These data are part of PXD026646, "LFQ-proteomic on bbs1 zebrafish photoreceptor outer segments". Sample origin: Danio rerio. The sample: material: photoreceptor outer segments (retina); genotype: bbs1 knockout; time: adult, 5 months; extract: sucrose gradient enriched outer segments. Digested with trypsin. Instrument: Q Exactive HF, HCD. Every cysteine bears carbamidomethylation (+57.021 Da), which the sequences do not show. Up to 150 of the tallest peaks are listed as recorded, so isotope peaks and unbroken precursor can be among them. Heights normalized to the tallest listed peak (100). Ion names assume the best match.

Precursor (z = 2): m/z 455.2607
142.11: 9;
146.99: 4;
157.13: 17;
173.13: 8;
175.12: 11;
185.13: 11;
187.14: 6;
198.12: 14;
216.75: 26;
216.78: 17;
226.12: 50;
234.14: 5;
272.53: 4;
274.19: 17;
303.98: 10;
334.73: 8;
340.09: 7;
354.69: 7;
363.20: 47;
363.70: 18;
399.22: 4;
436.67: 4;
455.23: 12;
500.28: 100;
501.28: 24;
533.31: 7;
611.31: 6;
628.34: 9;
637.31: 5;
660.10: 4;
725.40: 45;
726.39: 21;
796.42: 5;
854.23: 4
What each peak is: y1 at 175.12 | y2 at 274.19 | y4 at 500.28 | y5 at 628.34 | y6 at 725.40 | y6++ at 363.20 | b2 at 185.13 | y5-NH3 at 611.31 | y6-NH3++ at 354.69 | a2 at 157.13 | int. PQ-CO at 198.12 | int. PQ at 226.12 | y6++ 13C at 363.70 | y4 13C at 501.28 | y6 13C at 726.39
Possible sequences:
* IAPQPEVR, high
Modifications: none
Molecular formula: C40H68N12O12
Calculated mass: 908.5080 Da
Mass error: -1.2 ppm
Backbone bonds with an ion: 5 of 7
Species: Danio rerio
Measured neutral mass: 908.507 Da